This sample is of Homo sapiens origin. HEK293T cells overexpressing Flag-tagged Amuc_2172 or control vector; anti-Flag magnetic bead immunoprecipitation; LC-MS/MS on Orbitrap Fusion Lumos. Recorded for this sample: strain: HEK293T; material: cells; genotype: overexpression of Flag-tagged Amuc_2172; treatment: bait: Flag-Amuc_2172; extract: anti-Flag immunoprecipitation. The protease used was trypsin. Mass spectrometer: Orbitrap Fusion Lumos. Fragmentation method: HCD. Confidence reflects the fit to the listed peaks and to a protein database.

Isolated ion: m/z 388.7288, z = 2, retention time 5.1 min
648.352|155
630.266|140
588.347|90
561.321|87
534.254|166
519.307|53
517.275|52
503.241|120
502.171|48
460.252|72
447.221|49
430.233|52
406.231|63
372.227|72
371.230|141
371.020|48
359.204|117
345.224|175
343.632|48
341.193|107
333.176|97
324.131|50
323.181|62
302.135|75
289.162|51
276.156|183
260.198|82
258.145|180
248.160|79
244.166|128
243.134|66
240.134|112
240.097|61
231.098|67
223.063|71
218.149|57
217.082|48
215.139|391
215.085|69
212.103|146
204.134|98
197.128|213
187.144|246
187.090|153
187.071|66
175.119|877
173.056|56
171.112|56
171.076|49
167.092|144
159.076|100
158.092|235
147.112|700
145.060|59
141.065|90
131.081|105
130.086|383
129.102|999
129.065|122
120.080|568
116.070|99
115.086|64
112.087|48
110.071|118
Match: KELSATK
Posterior probability: 50%
Alternatives: KEISATK, probability 50%
Peak labels (top candidate):
129.10	y1-18
130.09	y1-17
147.11	y1
240.13	b2-18
248.16	y2
258.15	b2
371.23	b3
406.23	y4
519.31	y5
648.35	y6